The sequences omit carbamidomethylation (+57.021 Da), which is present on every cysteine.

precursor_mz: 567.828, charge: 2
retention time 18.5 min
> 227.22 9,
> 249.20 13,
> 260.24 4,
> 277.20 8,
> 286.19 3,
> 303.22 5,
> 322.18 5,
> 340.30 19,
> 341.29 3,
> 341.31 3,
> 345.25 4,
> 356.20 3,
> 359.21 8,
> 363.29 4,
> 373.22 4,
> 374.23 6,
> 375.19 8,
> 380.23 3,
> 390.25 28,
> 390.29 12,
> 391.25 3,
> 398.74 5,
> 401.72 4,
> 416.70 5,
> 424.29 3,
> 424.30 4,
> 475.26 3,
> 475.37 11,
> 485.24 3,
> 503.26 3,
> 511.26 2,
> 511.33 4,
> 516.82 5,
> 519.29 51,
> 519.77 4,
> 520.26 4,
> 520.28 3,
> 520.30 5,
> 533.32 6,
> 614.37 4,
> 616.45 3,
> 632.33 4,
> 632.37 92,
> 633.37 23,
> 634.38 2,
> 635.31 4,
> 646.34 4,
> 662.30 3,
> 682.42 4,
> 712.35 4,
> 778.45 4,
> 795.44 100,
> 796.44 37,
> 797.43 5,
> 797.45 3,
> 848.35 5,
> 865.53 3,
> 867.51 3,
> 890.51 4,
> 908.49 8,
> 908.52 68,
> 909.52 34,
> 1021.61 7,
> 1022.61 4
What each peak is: 303.22 y2 +QR, 390.25 y3 +S, 519.29 y4 +E, 632.37 y5 +L, 795.44 y6 +Y, 908.52 y7 +L, 1021.61 y8 +L, 511.33 y8^2+, 227.22 b2 +LL, 340.30 b3 +L, 503.26 b4 +Y, 616.45 b5 +L, 286.19 y2-NH3, 373.22 y3-NH3, 614.37 y5-H2O, 778.45 y6-NH3, 890.51 y7-H2O, 475.37 a4, 633.37 y5 13C, 796.44 y6 13C, 909.52 y7 13C, 1022.61 y8 13C
Proposed sequence: LLLYLESQR
Confidence: 99%
Modifications: none
Molecular formula: C52H87N13O15
Matched intensity: 72%
Bond coverage: 7 of 8
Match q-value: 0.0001
Measured neutral mass: 1133.641 Da
Order not shown by the fragments: Q8-R9

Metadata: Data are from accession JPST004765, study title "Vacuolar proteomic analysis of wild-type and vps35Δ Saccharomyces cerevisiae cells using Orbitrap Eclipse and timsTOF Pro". Derived from Saccharomyces cerevisiae. Sample conditions: strain: BY4741; material: isolated vacuoles; genotype: vps35 deletion; time: stationary phase. The sample was digested using trypsin. Fragments were measured at unit resolution, so match them within 0.5 m/z.